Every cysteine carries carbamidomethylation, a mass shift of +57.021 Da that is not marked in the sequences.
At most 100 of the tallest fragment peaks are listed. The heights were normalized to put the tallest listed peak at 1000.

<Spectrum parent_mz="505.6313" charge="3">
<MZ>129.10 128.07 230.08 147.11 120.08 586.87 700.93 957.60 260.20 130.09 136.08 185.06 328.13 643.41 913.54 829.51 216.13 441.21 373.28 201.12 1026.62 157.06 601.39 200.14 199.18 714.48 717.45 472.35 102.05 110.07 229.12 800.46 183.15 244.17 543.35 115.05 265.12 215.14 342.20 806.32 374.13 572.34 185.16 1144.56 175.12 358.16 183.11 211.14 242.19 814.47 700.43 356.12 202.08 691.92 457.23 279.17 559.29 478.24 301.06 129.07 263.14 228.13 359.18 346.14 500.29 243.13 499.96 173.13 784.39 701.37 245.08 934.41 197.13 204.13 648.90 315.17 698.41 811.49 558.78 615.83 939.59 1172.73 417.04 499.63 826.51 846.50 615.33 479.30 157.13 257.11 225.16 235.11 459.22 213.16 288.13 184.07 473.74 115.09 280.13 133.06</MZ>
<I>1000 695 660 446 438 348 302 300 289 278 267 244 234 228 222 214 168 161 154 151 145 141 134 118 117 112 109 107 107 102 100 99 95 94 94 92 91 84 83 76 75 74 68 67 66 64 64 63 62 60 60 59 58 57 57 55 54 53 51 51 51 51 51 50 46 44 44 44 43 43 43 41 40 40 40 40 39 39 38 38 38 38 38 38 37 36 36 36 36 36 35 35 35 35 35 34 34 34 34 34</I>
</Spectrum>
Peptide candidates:
#1 NN(deam)ISKKDLEVLLK, fairly high, 85%
#2 N(deam)NISKKDLEVLLK, very low, 15%
Backbone bonds with an ion: 12 of 12
Order not fixed by the main ion series: none
Peak labels for the first candidate: y1 147.11, y2 260.20, y3 373.28, y4 472.35, y5 601.39, y6 714.48, y7 829.51, y8 957.60, y8(2+) 479.30, y9(2+) 543.35, y10 1172.73, y10(2+) 586.87, y11(2+) 643.41, y12(2+) 700.93, b2 230.08, y1-H2O 129.10, y1-NH3 130.09, y2-H2O 242.19, y7-H2O 811.49, y8-H2O 939.59, y12-H2O(2+) 691.92, b7-NH3 784.39, a2 202.08, a3 315.17, prec-H2O(3+) 499.63, prec-NH3(3+) 499.96, int. LEV 342.20, int. DLE 358.16, int. DLEV 457.23, immonium E 102.05, prec-NH3(3+) iso1 500.29

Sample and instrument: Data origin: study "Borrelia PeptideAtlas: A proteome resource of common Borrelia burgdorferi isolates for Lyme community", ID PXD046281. The analysed material came from Borreliella burgdorferi. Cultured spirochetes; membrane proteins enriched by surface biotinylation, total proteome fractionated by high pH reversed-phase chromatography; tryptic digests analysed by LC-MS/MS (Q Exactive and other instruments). Recorded for this sample: run type: fraction series; strain: B31-5A4; extract: total proteome, high pH reversed-phase fractionation; fraction: fraction 6.